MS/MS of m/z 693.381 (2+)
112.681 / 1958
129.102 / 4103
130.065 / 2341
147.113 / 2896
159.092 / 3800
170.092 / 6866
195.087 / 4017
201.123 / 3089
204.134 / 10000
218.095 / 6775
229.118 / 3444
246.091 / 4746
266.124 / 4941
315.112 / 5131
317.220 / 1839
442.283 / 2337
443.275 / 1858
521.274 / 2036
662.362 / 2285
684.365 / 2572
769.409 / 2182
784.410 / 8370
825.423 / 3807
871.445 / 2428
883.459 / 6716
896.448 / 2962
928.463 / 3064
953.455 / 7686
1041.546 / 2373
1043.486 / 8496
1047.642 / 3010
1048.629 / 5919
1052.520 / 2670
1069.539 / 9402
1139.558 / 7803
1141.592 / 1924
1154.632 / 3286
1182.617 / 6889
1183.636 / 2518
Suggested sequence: IRLEQENWIGK, probability 99%
PTMs: none
Matched intensity: 32%
Bond coverage: 4 of 10
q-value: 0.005
Source protein: Leucine--tRNA ligase (leuS, A0A4P9C6Z3)
Residues: 215-225
Observed mass: 1384.747 Da
Interpreted peaks: y1-H2O at 129.102; y1 at 147.113; imm(W) at 159.092; y2 at 204.134; y3 at 317.220; b7 at 883.459; a8 at 1041.546; b8-NH3 at 1052.520; b8 at 1069.539; a9 at 1154.632; b9 at 1182.617

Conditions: Source organism: Eubacterium maltosivorans. Experimental condition: material: cells; medium: basal medium with 2.5 g/L peptone and 2.5 g/L yeast extract; treatment: carnitine; dose: 20 mM; time: late exponential phase. Digestion enzyme: trypsin. Recorded with HCD fragmentation (instrument: Orbitrap Exploris 480).